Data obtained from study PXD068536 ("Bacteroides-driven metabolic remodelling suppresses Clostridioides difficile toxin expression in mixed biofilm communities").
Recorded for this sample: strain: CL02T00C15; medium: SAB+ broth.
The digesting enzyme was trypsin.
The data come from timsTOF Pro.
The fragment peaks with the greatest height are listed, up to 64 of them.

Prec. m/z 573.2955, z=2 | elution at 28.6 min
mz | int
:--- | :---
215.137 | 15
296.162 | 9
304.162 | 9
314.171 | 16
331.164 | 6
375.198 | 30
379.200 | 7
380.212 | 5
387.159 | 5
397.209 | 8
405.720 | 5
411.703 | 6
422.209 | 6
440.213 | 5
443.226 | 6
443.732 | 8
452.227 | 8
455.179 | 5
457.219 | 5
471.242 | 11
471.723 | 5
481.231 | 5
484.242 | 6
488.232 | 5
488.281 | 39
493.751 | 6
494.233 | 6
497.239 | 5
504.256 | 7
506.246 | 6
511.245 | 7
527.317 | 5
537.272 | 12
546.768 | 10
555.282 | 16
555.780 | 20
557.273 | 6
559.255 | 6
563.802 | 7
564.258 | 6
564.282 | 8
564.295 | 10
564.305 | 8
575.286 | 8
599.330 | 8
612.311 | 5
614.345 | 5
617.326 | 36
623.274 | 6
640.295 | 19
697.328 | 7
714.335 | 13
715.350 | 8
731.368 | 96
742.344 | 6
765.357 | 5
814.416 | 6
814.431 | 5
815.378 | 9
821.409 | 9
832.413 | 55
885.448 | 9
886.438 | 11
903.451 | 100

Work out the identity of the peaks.
304.162 is y2 +ER | 375.198 is y3 +A | 488.281 is y4 +L | 617.326 is y5 +E | 731.368 is y6 +N | 832.413 is y7 +T | 903.451 is y8 +A | 452.227 is y8^2 | 314.171 is b3 +EIA | 714.335 is y6-NH3 | 885.448 is y8-H2O | 443.226 is y8-H2O^2 | 296.162 is b3-H2O | 397.209 is b4-H2O | 511.245 is b5-H2O | 640.295 is b6-H2O | 215.137 is a2 | 564.282 is p-H2O^2

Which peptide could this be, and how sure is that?
EIATNELAER
Certainty: 99%
Runners-up: none found

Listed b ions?
b3.

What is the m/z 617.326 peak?
Assignment for m/z 617.326: y5, i.e. the last 5 residues (ELAER), charge 1+.

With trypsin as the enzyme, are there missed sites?
There are none.